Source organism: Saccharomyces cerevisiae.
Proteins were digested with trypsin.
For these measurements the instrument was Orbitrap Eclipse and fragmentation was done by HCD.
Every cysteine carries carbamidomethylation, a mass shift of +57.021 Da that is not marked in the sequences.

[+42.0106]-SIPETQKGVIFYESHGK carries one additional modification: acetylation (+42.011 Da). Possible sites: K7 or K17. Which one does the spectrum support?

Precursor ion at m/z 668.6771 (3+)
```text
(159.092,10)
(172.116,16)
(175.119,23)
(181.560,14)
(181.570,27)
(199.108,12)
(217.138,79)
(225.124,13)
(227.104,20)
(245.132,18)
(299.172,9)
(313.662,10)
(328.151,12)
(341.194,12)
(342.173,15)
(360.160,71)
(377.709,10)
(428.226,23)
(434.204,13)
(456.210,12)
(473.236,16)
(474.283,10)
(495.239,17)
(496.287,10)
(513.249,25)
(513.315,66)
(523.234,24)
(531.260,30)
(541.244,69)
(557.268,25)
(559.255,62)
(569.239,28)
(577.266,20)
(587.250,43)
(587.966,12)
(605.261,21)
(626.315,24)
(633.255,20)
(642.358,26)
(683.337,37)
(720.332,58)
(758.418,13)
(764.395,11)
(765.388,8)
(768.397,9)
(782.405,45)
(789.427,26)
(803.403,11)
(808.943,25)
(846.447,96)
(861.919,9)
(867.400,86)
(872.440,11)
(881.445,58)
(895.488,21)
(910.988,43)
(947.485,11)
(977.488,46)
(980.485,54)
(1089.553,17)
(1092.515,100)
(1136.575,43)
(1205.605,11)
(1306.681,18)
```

y6 at 720.332, y7 at 867.400 and y8 at 980.485: consistent with K7, not with K17. Site: K7. Peptide: [+42.0106]-SIPETQK[+42.0106]GVIFYESHGK.

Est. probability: 99%
Matched peaks:
- y7, 867.400
- y15²⁺, 881.445
- y6, 720.332
- y8, 980.485
- y10, 1136.575
- PETQK[+42.0106]G internal, 683.337
- y5, 557.268
- PETQK[+42.0106] internal, 626.315
- y4, 428.226
- y11, 1306.681
- y7²⁺, 434.204
- b2-H2O, 225.124
- PETQ internal, 456.210
- y15³⁺, 587.966
- PET internal, 328.151
- y3, 341.194
- y15-H2O²⁺, 872.440
- y13²⁺, 768.397